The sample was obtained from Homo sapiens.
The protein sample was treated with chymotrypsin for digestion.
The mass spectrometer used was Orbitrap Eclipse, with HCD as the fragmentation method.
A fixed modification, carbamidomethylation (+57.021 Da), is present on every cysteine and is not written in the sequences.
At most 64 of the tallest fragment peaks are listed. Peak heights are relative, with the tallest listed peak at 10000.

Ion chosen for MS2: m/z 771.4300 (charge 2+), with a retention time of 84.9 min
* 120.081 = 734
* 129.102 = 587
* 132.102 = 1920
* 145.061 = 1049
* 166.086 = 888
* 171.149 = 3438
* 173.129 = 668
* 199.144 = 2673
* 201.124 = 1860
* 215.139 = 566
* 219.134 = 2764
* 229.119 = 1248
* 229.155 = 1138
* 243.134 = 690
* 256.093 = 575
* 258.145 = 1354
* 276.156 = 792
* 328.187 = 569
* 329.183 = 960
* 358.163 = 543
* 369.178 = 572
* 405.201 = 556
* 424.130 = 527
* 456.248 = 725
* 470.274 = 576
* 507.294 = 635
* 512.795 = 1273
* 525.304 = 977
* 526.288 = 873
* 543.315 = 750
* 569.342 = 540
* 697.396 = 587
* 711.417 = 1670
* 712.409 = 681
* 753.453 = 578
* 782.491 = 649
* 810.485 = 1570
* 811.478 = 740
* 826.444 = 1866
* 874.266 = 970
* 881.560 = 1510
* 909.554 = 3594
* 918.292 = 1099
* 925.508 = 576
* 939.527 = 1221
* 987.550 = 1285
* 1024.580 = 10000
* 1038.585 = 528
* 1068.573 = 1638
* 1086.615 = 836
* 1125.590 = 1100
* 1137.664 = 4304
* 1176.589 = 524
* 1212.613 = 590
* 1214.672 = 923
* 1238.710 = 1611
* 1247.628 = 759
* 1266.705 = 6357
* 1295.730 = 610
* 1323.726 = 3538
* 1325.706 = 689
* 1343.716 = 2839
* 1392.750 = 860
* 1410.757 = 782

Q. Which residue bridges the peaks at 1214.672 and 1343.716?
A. Spacing 129.044 -> glutamate (E), residue mass 129.043.

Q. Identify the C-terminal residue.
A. Leucine or isoleucine (L/I).

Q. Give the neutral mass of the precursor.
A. 1540.845 Da, the result of (m/z minus 1.00728) times 2.

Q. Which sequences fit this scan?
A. VVEQVRVVDLEGSL [confident, 99%]

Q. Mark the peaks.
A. 132.10 y1; 145.06 int GS; 171.15 a2; 199.14 b2; 201.12 y2-18; 215.14 int LE-28; 219.13 y2; 229.12 int VE; 243.13 int LE; 258.15 y3-18; 276.16 y3; 328.19 b3; 358.16 int DLE; 405.20 y4; 456.25 b4; 470.27 int RVVD; 512.80 b9^2; 569.34 b10^2; 711.42 b6; 782.49 a7; 810.49 b7; 881.56 a8; 909.55 b8; 987.55 y9; 1024.58 b9; 1086.62 y10; 1137.66 b10; 1214.67 y11; 1238.71 a11; 1266.71 b11; 1295.73 a12; 1323.73 b12; 1325.71 y12-18; 1343.72 y12; 1392.75 b13-18; 1410.76 b13

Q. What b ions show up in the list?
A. b2, b3, b4, b6, b7, b8, b9, b10, b11, b12 and b13.

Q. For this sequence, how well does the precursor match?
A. Expected m/z 771.4303; deviation -0.4 ppm.

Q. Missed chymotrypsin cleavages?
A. Cleavage did not occur after L10; the total is 1.